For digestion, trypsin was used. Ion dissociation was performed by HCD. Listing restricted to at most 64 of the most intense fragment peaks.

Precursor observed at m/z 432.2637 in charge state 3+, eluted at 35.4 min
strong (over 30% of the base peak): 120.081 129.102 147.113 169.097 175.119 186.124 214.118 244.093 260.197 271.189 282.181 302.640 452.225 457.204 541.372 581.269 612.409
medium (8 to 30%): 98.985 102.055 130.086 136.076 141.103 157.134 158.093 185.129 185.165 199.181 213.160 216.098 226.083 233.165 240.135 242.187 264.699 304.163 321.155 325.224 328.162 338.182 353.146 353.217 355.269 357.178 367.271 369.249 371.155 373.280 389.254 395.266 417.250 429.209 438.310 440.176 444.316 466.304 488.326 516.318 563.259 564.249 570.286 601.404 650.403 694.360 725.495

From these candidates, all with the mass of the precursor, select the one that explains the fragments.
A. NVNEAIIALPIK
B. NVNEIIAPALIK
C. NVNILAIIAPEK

Result: B, NVNEIIAPALIK.

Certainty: 99%
Fragment matches:
- imm. E, 102.055
- y1-H2O+, 129.102
- y1-NH3+, 130.086
- y1+, 147.113
- a2+, 186.124
- b2+, 214.118
- int APA, 240.135
- y2-H2O+, 242.187
- y2+, 260.197
- y5++, 271.189
- int IAP, 282.181
- b3+, 328.162
- int IAPA, 353.217
- y3-H2O+, 355.269
- int NEI, 357.178
- y3+, 373.280
- int IIAP, 395.266
- a4+, 429.209
- b4-NH3+, 440.176
- y4+, 444.316
- b4+, 457.204
- y5+, 541.372
- b5+, 570.286
- y6+, 612.409
- y7+, 725.495